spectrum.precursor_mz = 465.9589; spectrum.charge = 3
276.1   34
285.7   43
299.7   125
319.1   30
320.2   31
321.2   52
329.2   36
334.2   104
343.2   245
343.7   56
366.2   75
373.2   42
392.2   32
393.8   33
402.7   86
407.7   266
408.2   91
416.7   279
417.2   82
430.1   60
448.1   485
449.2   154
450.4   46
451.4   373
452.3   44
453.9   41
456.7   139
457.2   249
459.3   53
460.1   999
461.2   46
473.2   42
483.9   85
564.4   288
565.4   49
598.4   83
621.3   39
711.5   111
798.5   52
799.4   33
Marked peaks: {"b3++": 299.7, "b4-H2O++": 334.2, "b4++": 343.2, "b5-H2O++": 407.7, "b5++": 416.7, "y1+": 451.4, "y1+ iso1": 452.3, "precursor-H2O+++": 460.1, "b6++": 473.2, "y2+": 564.4, "y2+ iso1": 565.4, "b3+": 598.4, "y3+": 711.5, "y4+": 798.5, "y4+ iso1": 799.4}
Likeliest peptide: (tmtpro)-VGHSFIK(tmtpro)
How sure: 98%
Could also be: none
Mods: a TMTpro tag on the N-terminus and a TMTpro tag on K7 | Molecular formula: C53[13C]14H108N12[15N]4O15 | Monoisotopic mass: 1394.8531 Da | Precursor error: +1.3 ppm | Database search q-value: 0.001

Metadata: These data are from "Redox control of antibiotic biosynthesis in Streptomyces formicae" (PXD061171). This sample is of Streptomyces formicae origin. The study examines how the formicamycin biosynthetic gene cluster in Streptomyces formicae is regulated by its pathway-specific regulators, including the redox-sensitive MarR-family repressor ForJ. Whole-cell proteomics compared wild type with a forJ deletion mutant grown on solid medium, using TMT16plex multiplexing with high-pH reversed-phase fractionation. Enzyme: trypsin. MS2 spectra: CID, acquired on Orbitrap Eclipse. Fragment m/z values are accurate only to about 0.5.